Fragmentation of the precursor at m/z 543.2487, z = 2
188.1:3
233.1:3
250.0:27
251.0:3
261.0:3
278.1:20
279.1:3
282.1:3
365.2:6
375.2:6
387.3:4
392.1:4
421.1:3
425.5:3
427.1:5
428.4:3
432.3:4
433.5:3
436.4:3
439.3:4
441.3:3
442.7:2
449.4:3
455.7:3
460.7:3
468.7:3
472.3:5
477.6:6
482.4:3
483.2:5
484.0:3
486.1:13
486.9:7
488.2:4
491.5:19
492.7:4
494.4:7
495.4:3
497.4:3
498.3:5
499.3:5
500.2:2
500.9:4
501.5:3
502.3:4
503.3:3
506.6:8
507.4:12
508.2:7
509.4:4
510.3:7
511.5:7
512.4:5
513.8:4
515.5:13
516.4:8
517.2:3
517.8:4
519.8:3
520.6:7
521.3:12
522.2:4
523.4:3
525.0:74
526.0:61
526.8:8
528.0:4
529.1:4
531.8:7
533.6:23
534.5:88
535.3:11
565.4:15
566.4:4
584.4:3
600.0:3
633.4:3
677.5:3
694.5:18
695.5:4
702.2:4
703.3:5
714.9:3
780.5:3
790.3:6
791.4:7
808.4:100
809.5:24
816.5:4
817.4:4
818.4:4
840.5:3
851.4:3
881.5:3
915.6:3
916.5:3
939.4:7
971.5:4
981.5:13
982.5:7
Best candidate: NYNEAEFAK
Confidence in the match: 99%
Elemental formula: C48H68N12O17 | Bond coverage: 7 of 8 | Protein match: asparagine synthase (glutamine-hydrolyzing) (SAMN02745229_01329, A0A1M5XV30) | Position in protein: 300-308 | Measured neutral mass: 1084.483 Da
Annotated peaks:
* 365.2 = y3
* 494.4 = y4
* 565.4 = y5
* 694.5 = y6
* 808.4 = y7
* 971.5 = y8
* 486.1 = y8++
* 278.1 = b2
* 521.3 = b4
* 939.4 = b8
* 375.2 = b3-NH3
* 703.3 = b6-H2O
* 250.0 = a2
* 534.5 = p-H2O++
* 495.4 = y4 13C
* 522.2 = b4 13C
* 566.4 = y5 13C
* 695.5 = y6 13C
* 809.5 = y7 13C

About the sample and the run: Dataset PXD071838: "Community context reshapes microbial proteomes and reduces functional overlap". The proteins underwent trypsin digestion. Which fragmentation method? CID. Fragment m/z values are accurate only to about 0.5.